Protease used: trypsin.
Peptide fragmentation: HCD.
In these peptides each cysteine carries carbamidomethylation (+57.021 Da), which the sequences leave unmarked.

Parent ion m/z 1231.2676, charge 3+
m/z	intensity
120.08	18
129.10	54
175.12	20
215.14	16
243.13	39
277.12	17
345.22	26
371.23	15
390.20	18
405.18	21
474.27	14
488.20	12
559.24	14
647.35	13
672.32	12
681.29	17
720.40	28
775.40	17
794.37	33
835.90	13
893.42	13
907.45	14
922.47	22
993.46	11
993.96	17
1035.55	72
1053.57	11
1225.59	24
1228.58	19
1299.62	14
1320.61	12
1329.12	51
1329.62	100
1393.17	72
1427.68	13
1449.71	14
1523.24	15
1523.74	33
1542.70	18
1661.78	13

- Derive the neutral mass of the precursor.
  It comes to 3690.781 Da, via (m/z − 1.00728) × 3.

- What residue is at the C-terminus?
  R = arginine.

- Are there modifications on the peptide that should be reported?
  No, there is none to report.

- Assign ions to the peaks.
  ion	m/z
y1 +R	175.12
y3 +GL	345.22
y4 +E	474.27
y6 +FV	720.40
y10	1228.58
y11 +A	1299.62
y12 +Q	1427.68
y13 +D	1542.70
y14^2+ +K	835.90
y17^2+ +SNN	993.46
y23^2+	1329.12
b3 +KIE	371.23
b6 +FEQ	775.40
b7 +F	922.47
b8 +L	1035.55
y23-NH3^2+	1320.61
precursor-NH3^3+	1225.59
internal IE-CO	215.14
internal IE	243.13
internal EF	277.12
internal IEF	390.20
internal FEQ	405.18
internal PMMQ	488.20
internal PMMQA	559.24
internal PMMQAI	672.32
immonium F	120.08
y17^2+ iso1	993.96
y23^2+ iso1	1329.62

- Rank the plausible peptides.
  {"KIEFEQFLPMMQAISNNKDQATYEDFVEGLR": "99%"}